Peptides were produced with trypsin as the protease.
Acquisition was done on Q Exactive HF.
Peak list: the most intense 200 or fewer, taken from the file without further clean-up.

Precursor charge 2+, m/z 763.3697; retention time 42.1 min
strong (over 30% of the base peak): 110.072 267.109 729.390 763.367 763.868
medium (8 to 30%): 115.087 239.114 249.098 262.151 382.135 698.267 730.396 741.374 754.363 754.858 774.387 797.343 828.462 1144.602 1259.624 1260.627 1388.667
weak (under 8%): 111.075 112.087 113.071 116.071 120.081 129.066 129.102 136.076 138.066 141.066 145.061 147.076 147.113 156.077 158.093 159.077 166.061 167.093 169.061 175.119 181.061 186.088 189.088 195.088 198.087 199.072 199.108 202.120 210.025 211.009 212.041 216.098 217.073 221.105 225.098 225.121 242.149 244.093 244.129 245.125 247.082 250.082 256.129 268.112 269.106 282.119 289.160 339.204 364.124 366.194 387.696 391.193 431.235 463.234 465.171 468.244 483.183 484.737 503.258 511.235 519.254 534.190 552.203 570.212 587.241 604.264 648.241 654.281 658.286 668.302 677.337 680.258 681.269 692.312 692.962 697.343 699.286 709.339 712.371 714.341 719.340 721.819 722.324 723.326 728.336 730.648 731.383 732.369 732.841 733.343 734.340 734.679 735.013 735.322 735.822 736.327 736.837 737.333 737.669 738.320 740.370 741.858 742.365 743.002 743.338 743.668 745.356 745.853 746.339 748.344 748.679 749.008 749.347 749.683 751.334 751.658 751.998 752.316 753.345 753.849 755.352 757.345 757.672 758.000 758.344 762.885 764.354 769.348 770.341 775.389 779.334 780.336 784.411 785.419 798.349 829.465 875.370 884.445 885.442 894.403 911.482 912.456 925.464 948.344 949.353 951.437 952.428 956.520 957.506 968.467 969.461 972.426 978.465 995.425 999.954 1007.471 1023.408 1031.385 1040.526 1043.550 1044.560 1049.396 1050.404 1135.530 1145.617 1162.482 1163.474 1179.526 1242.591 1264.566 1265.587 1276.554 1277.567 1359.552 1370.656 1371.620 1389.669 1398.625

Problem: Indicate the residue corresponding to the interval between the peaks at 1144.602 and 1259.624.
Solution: The two peaks differ by 115.022; this matches asparagine (N) with deamidation, residue mass 115.027.

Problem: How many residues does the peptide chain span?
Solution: 13 residues.

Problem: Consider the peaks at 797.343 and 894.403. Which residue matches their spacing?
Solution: Peak-to-peak difference 97.060; matches proline (P), residue mass 97.053.

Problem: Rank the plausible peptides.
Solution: HEN(deam)TSQVPLQESR (99%)

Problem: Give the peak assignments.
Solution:
175.119: y1 +R
262.151: y2 +S
391.193: y3 +E
519.254: y4 +Q
729.390: y6 +PL
828.462: y7 +V
956.520: y8 +Q
1043.550: y9 +S
1144.602: y10 +T
1259.624: y11 +N(deam)
1388.667: y12 +E
267.109: b2 +HE
382.135: b3 +N(deam)
483.183: b4 +T
570.212: b5 +S
797.343: b7 +QV
894.403: b8 +P
1007.471: b9 +L
1135.530: b10 +Q
158.093: y1-NH3
245.125: y2-NH3
1242.591: y11-NH3
1370.656: y12-H2O
249.098: b2-H2O
364.124: b3-H2O
465.171: b4-H2O
552.203: b5-H2O
680.258: b6-H2O
779.334: b7-H2O
239.114: a2
769.348: a7
754.363: p-H2O^2
763.367: p^2
189.088: internal TS
198.087: internal SQ-H2O
216.098: internal SQ
242.149: internal LQ
339.204: internal PLQ
468.244: internal PLQE
110.072: immonium H
112.087: immonium R-NH3
111.075: immonium H+i
268.112: b2+i
730.396: y6+i
754.858: p-H2O^2+i
763.868: p^2+i
780.336: b7-H2O+i
798.349: b7+i
829.465: y7+i
1044.560: y9+i
1260.627: y11+i
1389.669: y12+i

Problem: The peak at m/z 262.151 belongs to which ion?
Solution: At m/z 262.151: y2, corresponding to the last 2 residues (SR), charge 1+.

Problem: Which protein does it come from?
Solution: Filaggrin (FLG, P20930), residues 276 to 288.

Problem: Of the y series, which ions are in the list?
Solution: y1, y2, y3, y4, y6, y7, y8, y9, y10, y11 and y12.

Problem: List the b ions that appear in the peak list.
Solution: b2, b3, b4, b5, b7, b8, b9 and b10.